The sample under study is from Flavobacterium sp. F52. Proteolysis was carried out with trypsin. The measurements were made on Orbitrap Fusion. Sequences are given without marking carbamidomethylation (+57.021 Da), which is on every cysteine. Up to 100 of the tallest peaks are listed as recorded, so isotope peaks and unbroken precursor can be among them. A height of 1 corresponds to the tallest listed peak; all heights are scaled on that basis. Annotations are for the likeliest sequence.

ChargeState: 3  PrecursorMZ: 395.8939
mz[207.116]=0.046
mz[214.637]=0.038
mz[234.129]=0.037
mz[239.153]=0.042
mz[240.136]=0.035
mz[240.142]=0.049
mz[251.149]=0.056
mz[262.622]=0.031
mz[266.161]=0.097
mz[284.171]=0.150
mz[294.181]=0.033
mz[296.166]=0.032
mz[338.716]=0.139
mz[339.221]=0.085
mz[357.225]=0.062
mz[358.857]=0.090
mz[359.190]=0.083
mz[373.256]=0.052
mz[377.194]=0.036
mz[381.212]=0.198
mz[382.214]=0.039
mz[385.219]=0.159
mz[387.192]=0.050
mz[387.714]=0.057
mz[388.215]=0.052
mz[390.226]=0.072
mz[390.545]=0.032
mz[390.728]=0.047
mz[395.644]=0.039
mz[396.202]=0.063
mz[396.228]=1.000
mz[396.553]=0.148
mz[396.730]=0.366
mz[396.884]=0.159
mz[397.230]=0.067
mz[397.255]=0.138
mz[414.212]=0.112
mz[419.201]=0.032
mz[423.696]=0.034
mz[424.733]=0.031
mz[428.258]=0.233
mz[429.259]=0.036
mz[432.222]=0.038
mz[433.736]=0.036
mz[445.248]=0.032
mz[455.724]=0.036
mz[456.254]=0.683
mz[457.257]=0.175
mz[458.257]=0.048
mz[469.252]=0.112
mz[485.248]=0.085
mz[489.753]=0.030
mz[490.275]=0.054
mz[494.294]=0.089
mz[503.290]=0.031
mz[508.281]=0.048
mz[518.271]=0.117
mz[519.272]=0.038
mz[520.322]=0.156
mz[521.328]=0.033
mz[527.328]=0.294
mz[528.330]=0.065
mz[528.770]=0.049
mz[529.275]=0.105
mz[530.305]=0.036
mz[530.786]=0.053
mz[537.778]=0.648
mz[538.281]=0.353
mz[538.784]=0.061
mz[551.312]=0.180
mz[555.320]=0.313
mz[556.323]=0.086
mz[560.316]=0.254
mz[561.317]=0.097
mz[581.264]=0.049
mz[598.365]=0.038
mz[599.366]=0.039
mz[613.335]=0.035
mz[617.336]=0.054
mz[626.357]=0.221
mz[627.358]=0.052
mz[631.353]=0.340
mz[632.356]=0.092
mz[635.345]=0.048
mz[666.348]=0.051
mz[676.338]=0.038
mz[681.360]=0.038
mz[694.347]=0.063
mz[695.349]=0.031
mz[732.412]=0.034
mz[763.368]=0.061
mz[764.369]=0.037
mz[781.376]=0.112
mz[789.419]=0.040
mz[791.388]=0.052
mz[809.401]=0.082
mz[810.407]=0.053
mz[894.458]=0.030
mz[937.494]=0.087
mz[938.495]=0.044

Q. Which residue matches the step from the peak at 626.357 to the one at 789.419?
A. The match is tyrosine (Y): gap 163.062, residue mass 163.063.

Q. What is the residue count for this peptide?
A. It has 10 residues.

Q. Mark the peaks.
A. 239.153: b2-17 | 266.161: y2-18 | 284.171: y2 | 357.225: a3 | 385.219: b3 | 414.212: int(YLH) | 428.258: a4 | 429.259: a4 iso1 | 456.254: b4 | 457.257: b4 iso1 | 458.257: b4 iso2 | 485.248: int(AYLH) | 527.328: a5 | 528.330: a5 iso1 | 555.320: b5 | 556.323: b5 iso1 | 560.316: y4 | 561.317: y4 iso1 | 598.365: a6 | 626.357: b6 | 627.358: b6 iso1 | 631.353: y5 | 632.356: y5 iso1 | 789.419: b7

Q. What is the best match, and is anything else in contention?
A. VREAVAYLHK
Conf.: 99%
Probably mixed in: LHKEEGLSFK (3+, m/z 396.55): 251.149: b2 | 294.181: y2 | 381.212: y3 | 494.294: y4 | 508.281: b4 | 551.312: y5 | 694.347: b6 | 809.401: y7 | 894.458: b8 | 937.494: y8